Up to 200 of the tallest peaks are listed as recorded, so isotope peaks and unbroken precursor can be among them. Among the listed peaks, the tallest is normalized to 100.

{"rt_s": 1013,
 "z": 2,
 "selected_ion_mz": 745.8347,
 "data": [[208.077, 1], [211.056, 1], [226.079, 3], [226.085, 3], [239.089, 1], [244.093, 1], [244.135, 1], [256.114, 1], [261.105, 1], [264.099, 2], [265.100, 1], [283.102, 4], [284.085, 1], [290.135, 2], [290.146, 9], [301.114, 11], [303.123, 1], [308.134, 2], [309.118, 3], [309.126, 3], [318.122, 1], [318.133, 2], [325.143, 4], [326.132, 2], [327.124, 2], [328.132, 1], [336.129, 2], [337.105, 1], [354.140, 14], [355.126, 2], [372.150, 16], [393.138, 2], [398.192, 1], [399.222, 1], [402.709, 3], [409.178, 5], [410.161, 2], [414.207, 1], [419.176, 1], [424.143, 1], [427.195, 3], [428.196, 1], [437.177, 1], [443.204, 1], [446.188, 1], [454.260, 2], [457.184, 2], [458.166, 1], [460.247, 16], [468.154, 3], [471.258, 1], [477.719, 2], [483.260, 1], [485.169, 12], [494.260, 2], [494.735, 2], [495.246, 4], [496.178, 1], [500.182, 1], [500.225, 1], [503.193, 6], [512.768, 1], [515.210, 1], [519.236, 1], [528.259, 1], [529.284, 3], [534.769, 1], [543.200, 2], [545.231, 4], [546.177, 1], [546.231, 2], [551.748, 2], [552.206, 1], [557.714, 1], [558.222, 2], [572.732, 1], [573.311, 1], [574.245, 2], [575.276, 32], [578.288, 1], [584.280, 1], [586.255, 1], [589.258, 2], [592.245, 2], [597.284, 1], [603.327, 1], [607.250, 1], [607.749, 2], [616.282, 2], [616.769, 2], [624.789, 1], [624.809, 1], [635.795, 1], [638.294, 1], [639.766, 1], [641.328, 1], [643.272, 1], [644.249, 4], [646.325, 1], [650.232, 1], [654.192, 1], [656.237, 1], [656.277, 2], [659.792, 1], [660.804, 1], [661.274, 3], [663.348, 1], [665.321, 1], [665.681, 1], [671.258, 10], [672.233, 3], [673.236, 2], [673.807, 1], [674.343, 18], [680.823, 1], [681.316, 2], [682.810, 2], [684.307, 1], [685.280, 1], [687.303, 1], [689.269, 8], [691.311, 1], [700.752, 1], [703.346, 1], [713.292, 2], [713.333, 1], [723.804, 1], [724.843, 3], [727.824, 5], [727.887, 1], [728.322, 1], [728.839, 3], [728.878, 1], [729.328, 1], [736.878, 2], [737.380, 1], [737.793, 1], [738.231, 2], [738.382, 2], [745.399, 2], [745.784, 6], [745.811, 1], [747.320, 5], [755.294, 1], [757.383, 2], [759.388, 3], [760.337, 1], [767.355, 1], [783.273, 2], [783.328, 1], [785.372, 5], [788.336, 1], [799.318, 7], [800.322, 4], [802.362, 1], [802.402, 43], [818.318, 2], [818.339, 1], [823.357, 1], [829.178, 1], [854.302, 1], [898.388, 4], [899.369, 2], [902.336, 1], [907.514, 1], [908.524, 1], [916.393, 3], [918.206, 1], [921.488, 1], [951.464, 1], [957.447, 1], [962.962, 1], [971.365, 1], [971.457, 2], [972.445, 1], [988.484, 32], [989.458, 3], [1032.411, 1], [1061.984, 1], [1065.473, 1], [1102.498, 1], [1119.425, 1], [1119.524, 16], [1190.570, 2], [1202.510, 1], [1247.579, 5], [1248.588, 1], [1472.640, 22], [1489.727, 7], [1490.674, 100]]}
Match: ENGAMWQVDGIDR - firm, 99%
Mods: none
Share of listed intensity explained: 57%
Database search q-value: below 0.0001
Protein match: Putative sigma E regulatory protein, MucB/RseB (Amuc_1499, B2UL48)
Observed mass: 1489.655 Da
Order taken from the database: G10-I11, D12-R13
Matched peaks: y2 = 290.146; y4 = 460.247; y5 = 575.276; y6 = 674.343; y7 = 802.402; y8 = 988.484; y9 = 1119.524; y10 = 1190.570; y11 = 1247.579; y12^2+ = 681.316; b2 = 244.093; b3 = 301.114; b4 = 372.150; b5 = 503.193; b6 = 689.269; b8 = 916.393; y7-17 = 785.372; y8-17 = 971.457; y9-17 = 1102.498; y9-17^2+ = 551.748; b2-18 = 226.085; b3-18 = 283.102; b3-17 = 284.085; b4-18 = 354.140; b4-17 = 355.126; b6-18 = 671.258; b7-18 = 799.318; b8-18 = 898.388; b8-17 = 899.369; a6 = 661.274; p = 1490.674; MWQ internal = 446.188; b7-18 isotope = 800.322; y11 isotope = 1248.588

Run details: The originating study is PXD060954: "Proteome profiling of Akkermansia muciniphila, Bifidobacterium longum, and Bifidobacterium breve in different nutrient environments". Sample origin: Akkermansia muciniphila ATCC BAA-835. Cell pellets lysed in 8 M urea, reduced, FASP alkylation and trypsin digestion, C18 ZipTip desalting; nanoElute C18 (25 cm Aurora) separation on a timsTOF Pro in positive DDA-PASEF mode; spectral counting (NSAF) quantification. Sample conditions: strain: ATCC BAA-835; treatment: monoculture; medium: BHI base medium; material: cell pellet; time: 24 h. The enzyme used for digestion was trypsin. The measurements were made on timsTOF Pro.